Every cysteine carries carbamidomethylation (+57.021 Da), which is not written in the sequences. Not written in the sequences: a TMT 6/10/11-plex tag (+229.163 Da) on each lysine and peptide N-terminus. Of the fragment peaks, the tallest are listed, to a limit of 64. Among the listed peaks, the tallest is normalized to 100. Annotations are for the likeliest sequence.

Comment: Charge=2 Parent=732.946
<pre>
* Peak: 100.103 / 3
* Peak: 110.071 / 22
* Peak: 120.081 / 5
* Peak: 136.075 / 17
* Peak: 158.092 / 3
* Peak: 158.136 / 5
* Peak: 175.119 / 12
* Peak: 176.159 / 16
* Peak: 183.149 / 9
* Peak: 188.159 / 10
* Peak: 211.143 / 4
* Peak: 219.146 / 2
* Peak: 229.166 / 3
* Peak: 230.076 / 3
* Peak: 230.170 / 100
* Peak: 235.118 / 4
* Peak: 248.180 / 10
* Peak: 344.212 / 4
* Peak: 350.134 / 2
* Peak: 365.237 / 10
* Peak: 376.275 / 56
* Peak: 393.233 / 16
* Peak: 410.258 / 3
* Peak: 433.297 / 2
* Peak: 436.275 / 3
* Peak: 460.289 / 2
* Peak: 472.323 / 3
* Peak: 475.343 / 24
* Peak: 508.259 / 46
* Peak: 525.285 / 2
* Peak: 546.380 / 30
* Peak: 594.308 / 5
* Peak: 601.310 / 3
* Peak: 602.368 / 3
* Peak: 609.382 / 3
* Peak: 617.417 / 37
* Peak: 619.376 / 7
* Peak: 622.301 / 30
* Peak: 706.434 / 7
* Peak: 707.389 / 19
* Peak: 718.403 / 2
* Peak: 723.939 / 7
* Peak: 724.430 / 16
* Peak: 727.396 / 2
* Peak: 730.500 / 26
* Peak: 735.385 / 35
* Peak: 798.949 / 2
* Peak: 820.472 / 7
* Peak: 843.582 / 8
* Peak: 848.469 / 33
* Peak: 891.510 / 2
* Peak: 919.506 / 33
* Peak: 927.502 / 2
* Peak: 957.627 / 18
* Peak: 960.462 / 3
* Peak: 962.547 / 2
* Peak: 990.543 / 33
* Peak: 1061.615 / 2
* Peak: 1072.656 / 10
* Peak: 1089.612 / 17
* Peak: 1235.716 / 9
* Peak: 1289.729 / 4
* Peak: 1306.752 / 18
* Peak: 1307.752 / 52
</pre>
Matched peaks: y1 +K = 376.28, y2 +V = 475.34, y3 +A = 546.38, y4 +A = 617.42, y5 +L = 730.50, y6 +L = 843.58, y7 +N = 957.63, y8 +D = 1072.66, b1 +Y = 393.23, b2 +D = 508.26, b3 +N = 622.30, b4 +L = 735.39, b5 +L = 848.47, b6 +A = 919.51, b7 +A = 990.54, b8 +V = 1089.61, a1 = 365.24, a3 = 594.31, a4 = 707.39, a5 = 820.47, a6 = 891.51, a7 = 962.55, a8 = 1061.62, prec-H2O^2 = 723.94, prec-NH3^2 = 724.43, internal-DN = 230.08, Y immonium = 136.08, whole tag = 230.17
Best match: YDNLLAAVK
How sure: very high
Competing matches: none in contention
PTMs: only the fixed ones; Elemental formula: C62[13C]8H115N13[15N]2O18; Monoisotopic mass: 1463.8754 Da; Matched intensity: 72%; Bond coverage: 8 of 8; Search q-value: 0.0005; From protein: Methionine aminopeptidase 2 (NEMVEDRAFT_v1g181577, A7RT23); Measured neutral mass: 1463.877 Da; Residues whose order the peaks leave open: none

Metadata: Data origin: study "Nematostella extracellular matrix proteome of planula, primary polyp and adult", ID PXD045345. The sample derives from Nematostella vectensis. The sample: material: decellularized mesoglea (extracellular matrix). Enzyme: trypsin. Acquisition instrument: Q Exactive.